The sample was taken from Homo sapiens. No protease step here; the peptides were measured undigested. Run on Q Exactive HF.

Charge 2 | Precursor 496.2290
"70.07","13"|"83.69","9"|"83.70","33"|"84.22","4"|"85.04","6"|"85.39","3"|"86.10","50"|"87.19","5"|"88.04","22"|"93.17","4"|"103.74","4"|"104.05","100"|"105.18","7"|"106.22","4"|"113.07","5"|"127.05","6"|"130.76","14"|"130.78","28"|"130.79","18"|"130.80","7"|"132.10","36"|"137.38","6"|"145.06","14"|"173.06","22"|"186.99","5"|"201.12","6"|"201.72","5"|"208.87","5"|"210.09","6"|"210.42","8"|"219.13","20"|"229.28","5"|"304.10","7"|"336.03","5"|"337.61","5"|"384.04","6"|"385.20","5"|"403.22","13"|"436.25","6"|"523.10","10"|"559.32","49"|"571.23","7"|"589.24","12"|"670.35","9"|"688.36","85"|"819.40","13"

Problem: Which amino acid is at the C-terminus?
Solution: Leucine or isoleucine (L/I).

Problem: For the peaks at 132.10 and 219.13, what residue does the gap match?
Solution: It works out to 87.03, which fits serine (S) (residue mass 87.03).

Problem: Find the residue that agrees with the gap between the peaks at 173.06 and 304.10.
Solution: Delta = 131.04; match: methionine (M) (residue mass 131.04).

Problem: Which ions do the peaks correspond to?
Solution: 132.10 is y1 +L, 219.13 is y2 +S, 403.22 is y4 +PS, 559.32 is y5 +R, 688.36 is y6 +E, 819.40 is y7 +M, 173.06 is b2 +DG, 304.10 is b3 +M, 589.24 is b5 +ER, 201.12 is y2-H2O, 670.35 is y6-H2O, 571.23 is b5-H2O, 88.04 is a1, 145.06 is a2, 70.07 is Imm-P, 86.10 is Imm-L/I, 104.05 is Imm-M

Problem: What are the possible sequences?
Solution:
  DGMERPSSL (prob. 99%)

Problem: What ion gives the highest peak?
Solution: The signal at m/z 104.05 is annotated Imm-M: the immonium ion of methionine.

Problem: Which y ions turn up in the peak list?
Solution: y1, y2, y4, y5, y6 and y7.

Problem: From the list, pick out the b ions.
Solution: b2, b3 and b5.